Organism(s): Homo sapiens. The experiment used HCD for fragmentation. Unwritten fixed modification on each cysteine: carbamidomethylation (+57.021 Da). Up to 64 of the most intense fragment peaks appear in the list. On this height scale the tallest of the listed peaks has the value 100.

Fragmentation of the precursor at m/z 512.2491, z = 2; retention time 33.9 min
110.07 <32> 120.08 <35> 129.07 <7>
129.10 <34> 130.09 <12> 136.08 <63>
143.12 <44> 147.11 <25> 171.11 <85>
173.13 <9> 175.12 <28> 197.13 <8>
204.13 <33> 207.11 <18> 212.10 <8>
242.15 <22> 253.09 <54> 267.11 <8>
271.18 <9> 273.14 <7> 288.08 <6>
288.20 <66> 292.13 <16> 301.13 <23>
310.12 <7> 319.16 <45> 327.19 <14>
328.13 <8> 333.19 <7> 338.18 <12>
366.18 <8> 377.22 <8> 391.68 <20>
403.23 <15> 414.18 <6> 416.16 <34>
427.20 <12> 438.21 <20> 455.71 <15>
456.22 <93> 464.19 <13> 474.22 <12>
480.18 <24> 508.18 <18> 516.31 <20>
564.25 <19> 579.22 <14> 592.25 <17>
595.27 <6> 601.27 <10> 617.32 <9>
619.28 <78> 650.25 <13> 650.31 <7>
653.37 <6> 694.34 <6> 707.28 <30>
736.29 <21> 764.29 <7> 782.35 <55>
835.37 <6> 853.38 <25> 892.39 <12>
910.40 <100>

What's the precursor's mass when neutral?
By the relation M = (m/z − 1.00728) × 2, M is 1022.484 Da.

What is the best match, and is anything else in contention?
LGAYYHDGK
Conf.: 99%
Alternatives: -

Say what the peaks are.
110.07 = H immonium, 129.07 = internal-GA, 129.10 = y1-H2O, 130.09 = y1-NH3, 136.08 = Y immonium, 143.12 = a2, 147.11 = y1, 171.11 = b2, 204.13 = y2, 242.15 = b3, 253.09 = internal-HD, 273.14 = internal-YH-CO, 292.13 = internal-GAY, 301.13 = internal-YH, 310.12 = internal-HDG, 319.16 = y3, 391.68 = y6(2+), 416.16 = internal-YHD, 427.20 = y7(2+), 438.21 = y4-H2O, 455.71 = y8(2+), 456.22 = y4, 464.19 = internal-YYH, 579.22 = internal-YYHD, 601.27 = y5-H2O, 619.28 = y5, 782.35 = y6, 835.37 = y7-H2O, 853.38 = y7, 892.39 = y8-H2O, 910.40 = y8

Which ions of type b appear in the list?
b2 and b3.